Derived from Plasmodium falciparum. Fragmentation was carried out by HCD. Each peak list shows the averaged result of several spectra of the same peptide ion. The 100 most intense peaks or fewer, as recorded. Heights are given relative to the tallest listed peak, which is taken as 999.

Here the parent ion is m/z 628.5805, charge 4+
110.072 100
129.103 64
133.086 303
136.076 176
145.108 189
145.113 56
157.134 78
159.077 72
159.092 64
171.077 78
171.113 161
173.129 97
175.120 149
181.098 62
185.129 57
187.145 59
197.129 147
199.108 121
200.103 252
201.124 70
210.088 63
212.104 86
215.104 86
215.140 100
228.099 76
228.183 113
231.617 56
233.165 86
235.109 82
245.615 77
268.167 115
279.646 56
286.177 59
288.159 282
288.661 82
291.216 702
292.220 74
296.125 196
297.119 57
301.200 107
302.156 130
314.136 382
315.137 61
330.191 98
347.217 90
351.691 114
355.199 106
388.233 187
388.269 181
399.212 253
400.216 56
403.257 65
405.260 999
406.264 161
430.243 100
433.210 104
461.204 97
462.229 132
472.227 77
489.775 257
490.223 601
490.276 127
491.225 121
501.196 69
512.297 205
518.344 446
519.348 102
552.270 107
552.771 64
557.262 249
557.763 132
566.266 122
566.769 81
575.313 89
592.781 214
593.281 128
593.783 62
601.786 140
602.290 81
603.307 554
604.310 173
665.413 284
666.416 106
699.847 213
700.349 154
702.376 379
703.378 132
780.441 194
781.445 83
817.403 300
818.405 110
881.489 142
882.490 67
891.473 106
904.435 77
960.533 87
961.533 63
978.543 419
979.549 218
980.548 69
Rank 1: [iTRAQ4plex]-ANC[Carbamidomethyl]IVDSGTSAITVPTDFLNK[iTRAQ4plex]
Probability: 99%
Modified residues: an iTRAQ 4-plex tag on the N-terminus, carbamidomethylation on C3 and an iTRAQ 4-plex tag on K21 | Molecular formula: C103[13C]6H179N27[15N]2O36S | Bond coverage: 13 of 20 | Source protein: Plasmepsin II (PMII, Q8I6V3) | Position in protein: 333-353 | Taxon: Plasmodium falciparum | Order taken from the database: A1-N2, G8-V14
Peaks accounted for: [(145.108, "tag ion"), (157.134, "int. AI-CO"), (159.077, "int. GT"), (171.113, "int. PT-CO"), (173.129, "int. TV-CO"), (181.098, "int. PT-H2O"), (185.129, "int. AI"), (187.145, "int. IT-CO"), (197.129, "int. VP"), (199.108, "int. PT"), (201.124, "int. TV"), (215.104, "int. VD"), (215.140, "int. IT"), (268.167, "int. AIT-H2O"), (286.177, "int. AIT"), (291.216, "y1"), (292.220, "y1 iso1"), (296.125, "int. PTD-H2O"), (314.136, "int. PTD"), (315.137, "int. PTD iso1"), (330.191, "b2"), (388.233, "y2-NH3"), (405.260, "y2"), (406.264, "y2 iso1"), (461.204, "int. PTDF"), (462.229, "a3"), (489.775, "y7^2+"), (490.223, "b3"), (490.276, "y7^2+ iso1"), (491.225, "b3 iso1"), (518.344, "y3"), (519.348, "y3 iso1"), (575.313, "a4"), (603.307, "b4"), (604.310, "b4 iso1"), (665.413, "y4"), (666.416, "y4 iso1"), (702.376, "b5"), (703.378, "b5 iso1"), (780.441, "y5"), (781.445, "y5 iso1"), (817.403, "b6"), (818.405, "b6 iso1"), (881.489, "y6"), (882.490, "y6 iso1"), (904.435, "b7"), (960.533, "y7-H2O"), (961.533, "y7-H2O iso1"), (978.543, "y7"), (979.549, "y7 iso1"), (980.548, "y7 iso2")]